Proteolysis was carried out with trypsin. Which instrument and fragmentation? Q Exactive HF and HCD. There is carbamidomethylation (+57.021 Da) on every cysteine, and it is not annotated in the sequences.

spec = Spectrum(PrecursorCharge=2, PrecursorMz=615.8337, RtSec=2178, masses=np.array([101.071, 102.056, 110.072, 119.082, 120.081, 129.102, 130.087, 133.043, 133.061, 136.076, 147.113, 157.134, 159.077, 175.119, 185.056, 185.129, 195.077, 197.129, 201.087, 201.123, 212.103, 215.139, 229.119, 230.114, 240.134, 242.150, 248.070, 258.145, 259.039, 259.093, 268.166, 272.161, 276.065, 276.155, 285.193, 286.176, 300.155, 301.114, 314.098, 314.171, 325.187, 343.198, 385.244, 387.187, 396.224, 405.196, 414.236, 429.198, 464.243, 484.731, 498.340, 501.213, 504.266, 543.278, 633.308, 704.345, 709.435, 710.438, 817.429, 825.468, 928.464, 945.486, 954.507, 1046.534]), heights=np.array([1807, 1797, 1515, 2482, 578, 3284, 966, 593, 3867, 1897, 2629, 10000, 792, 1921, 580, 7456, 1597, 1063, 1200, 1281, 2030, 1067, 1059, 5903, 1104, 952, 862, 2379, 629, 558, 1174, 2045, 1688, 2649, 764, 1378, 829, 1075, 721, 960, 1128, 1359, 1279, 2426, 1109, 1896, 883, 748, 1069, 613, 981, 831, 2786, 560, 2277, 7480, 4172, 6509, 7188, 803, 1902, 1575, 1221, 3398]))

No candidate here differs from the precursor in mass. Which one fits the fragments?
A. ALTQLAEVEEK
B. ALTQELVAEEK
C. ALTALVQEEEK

ALTQLAEVEEK (A). Matched fragment ions of the b and y series: 12 for A, 10 for B and 7 for C.

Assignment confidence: very strong
Assigned peaks: a2 = 157.134 | y6 = 704.345 | b2 = 185.129 | y7 = 817.429 | TQ internal = 230.114 | y9 = 1046.534 | y1-H2O = 129.102 | y4 = 504.266 | y2 = 276.155 | y1 = 147.113 | y3-H2O = 387.187 | y2-H2O = 258.145 | y5 = 633.308 | TQ-H2O internal = 212.103 | y8-NH3 = 928.464 | y3 = 405.196 | imm Q = 101.071 | imm E = 102.056 | y8 = 945.486 | b3 = 286.176 | LTQ internal = 343.198 | EV-CO internal = 201.123 | AE internal = 201.087 | b3-H2O = 268.166 | LTQ-H2O internal = 325.187 | b4-H2O = 396.224 | y8-H2O(2+) = 464.243 | LT internal = 215.139 | LT-H2O internal = 197.129 | EV internal = 229.119 | y1-NH3 = 130.087 | LAE internal = 314.171 | QL internal = 242.150 | b4 = 414.236 | AEV internal = 300.155 | AEVE internal = 429.198 | EE internal = 259.093